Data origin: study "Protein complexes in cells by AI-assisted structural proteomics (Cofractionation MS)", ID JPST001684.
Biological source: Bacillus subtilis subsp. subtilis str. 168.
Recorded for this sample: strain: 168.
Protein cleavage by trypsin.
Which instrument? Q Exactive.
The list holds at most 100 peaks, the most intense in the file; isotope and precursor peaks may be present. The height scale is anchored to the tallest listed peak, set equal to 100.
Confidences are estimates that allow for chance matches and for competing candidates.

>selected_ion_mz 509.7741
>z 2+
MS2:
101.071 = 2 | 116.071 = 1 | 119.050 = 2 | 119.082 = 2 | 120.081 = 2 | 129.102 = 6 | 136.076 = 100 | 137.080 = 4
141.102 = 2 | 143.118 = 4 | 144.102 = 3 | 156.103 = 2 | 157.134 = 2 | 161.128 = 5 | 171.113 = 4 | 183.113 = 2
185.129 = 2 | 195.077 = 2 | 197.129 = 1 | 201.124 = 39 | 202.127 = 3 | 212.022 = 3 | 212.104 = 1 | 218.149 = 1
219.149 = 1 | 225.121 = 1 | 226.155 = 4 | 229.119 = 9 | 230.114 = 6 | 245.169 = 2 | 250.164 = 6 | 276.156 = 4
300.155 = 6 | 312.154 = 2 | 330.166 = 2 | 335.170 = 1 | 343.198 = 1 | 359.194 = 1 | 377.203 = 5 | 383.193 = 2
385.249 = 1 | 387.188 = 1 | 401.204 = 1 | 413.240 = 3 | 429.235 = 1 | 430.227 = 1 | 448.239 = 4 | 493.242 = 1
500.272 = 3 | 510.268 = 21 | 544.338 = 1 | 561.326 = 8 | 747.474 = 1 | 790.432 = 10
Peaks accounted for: no ion series assigned
Likeliest peptide: unknown
Observed mass: 1017.534 Da